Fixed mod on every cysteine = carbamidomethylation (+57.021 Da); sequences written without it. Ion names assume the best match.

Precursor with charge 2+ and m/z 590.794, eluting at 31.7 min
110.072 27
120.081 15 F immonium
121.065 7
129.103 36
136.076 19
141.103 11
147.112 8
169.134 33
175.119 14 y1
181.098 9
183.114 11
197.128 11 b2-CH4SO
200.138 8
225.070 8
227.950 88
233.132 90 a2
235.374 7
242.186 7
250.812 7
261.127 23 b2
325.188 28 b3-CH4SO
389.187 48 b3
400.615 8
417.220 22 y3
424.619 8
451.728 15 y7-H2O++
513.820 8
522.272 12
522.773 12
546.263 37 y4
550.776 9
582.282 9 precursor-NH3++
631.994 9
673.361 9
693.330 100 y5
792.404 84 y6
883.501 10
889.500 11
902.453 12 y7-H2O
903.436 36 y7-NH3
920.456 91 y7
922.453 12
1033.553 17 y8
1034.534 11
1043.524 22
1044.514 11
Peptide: M(+15.99)LQVFEQNR
Probability correct: 0.99
Lower-ranked matches: none close
PTMs: oxidation on M1 | Chemical formula: C50H81N15O16S | Monoisotopic mass: 1179.5706 Da | Explained intensity: 60% | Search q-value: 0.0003 | Protein: Thymidine kinase 2, mitochondrial (TK2, G5BDG5) | Residues: 243-251 | Neutral mass: 1179.573 Da

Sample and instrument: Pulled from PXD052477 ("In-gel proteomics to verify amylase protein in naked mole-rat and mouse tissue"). The study's record names Mus musculus and Heterocephalus glaber. Recorded for this sample: extract: in-gel tryptic digest. Enzyme used for proteolysis: trypsin. Data were collected with HCD fragmentation on Orbitrap Exploris 480.